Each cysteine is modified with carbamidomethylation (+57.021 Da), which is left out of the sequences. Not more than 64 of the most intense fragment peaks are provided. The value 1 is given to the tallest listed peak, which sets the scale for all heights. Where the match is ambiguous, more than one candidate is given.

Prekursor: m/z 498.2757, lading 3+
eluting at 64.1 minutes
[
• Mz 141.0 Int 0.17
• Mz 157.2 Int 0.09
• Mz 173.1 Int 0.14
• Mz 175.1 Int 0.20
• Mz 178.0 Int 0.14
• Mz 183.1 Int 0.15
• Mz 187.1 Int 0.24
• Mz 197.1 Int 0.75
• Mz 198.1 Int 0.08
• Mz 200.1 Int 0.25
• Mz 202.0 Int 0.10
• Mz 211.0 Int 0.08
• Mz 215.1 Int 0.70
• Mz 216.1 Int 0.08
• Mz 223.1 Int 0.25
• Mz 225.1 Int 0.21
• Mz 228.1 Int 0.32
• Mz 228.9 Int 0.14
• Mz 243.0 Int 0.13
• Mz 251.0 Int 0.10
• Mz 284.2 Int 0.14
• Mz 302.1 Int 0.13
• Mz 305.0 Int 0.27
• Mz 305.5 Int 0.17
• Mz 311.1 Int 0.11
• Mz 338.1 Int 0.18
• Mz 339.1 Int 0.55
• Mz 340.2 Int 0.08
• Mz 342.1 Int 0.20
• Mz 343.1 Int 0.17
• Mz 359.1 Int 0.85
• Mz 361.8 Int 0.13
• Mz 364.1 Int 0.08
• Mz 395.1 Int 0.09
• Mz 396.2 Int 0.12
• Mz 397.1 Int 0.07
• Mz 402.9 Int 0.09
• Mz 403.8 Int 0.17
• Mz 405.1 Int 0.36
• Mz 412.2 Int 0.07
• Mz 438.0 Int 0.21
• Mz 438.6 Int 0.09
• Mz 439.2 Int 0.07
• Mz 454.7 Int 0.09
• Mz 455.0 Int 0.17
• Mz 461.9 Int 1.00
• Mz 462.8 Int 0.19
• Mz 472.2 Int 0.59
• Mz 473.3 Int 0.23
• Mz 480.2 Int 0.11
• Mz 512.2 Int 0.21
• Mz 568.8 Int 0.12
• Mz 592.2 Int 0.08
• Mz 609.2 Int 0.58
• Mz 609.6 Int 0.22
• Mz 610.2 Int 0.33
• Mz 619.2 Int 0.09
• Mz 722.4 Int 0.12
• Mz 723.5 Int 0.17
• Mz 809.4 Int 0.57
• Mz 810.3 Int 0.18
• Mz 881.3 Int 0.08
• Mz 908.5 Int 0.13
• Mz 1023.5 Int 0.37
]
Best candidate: ELNLDVSIHLPSR (confidence 99%)
Chemical formula: C65H109N19O21 | Theoretical neutral mass: 1491.8045 Da | Cleavages seen: 10 of 12 | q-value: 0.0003 | Order not fixed by the main ion series: E1-L2, P11-S12
Peak assignments: 175.1 y1, 215.1 a2, 225.1 b2-H2O, 243.0 b2, 339.1 b3-H2O, 342.1 y3-NH3 or y9 3+, 359.1 y3, 361.8 y6 2+, 405.1 y7 2+, 454.7 y8 2+, 472.2 y4, 473.3 y4 isotope, 512.2 y9 2+, 568.8 y10 2+, 592.2 y5-NH3, 609.2 y5, 722.4 y6, 809.4 y7, 810.3 y7 isotope, 908.5 y8, 1023.5 y9

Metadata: The proteins were cleaved with trypsin. Fragmentation used: HCD. Fragment m/z values are accurate only to about 0.5.